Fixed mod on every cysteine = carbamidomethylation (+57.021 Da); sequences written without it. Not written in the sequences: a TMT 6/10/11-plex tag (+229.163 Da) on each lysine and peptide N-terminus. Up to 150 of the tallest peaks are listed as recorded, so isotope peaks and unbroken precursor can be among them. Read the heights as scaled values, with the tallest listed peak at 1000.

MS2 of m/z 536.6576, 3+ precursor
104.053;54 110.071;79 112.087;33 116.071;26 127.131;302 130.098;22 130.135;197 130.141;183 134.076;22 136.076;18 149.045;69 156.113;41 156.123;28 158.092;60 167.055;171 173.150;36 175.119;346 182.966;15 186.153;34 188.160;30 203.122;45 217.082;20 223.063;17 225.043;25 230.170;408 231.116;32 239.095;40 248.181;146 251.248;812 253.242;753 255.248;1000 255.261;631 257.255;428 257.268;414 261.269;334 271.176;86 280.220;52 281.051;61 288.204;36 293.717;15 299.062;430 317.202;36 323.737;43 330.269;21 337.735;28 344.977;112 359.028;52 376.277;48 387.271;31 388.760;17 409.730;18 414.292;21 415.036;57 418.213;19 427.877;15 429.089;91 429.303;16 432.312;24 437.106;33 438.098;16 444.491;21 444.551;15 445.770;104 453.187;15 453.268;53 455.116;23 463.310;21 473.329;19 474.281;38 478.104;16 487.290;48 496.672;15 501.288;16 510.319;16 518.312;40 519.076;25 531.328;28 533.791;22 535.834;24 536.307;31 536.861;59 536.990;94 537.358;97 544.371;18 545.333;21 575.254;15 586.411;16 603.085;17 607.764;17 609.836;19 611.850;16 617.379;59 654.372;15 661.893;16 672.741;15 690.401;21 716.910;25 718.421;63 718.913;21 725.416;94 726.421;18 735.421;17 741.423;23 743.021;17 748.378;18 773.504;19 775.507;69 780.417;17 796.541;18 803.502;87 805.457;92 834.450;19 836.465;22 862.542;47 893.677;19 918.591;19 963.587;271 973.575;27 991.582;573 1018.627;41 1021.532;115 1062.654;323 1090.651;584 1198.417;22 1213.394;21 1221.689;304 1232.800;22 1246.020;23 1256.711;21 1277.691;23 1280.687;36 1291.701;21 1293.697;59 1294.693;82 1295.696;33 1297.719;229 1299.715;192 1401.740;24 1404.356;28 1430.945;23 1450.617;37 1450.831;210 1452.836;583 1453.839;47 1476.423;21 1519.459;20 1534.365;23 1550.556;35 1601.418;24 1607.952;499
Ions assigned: 175.119 [y1 +R]; 288.204 [y2 +L]; 387.271 [y3 +V]; 518.312 [y4 +M]; 617.379 [y5 +V]; 718.421 [y6 +T]; 805.457 [y7 +S]; 1021.532 [y9 +SE]; 337.735 [b2^2 +KS]; 803.502 [b3 +E]; 445.770 [b4^2 +S]; 991.582 [b5 +T]; 1090.651 [b6 +V]; 1221.689 [b7 +M]; 158.092 [y1-NH3]; 271.176 [y2-NH3]; 501.288 [y4-NH3]; 973.575 [b5-H2O]; 487.290 [b5-H2O^2]; 775.507 [a3]; 963.587 [a5]; 1062.654 [a6]; 1607.952 [prec]; 104.053 [Imm-M]; 112.087 [Imm-R-NH3]; 230.170 [intact tag]; 127.131 [tag reporter]; 130.135 [tag reporter]; 130.141 [tag reporter]
Likeliest peptide: KSESTVMVLR
Match probability: 0.99
Calculated mass: 1606.9482 Da
Precursor error: +1.7 ppm
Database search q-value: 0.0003
Residues whose order the peaks leave open: none

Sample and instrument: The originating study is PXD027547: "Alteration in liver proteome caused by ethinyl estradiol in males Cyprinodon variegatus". Sample species: Cyprinodon variegatus. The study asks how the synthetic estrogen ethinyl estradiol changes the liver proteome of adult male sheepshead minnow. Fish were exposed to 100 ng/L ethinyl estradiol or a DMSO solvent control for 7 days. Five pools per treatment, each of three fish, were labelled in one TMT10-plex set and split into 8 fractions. Conditions of this sample: run type: fraction series; material: liver; sex: male; TMT mix: 5 ethinyl estradiol 100 ng/L pools and 5 solvent control (DMSO) pools; time: 7 days exposure. The peptides come from proteins digested with trypsin. Source instrument: LTQ Orbitrap Elite.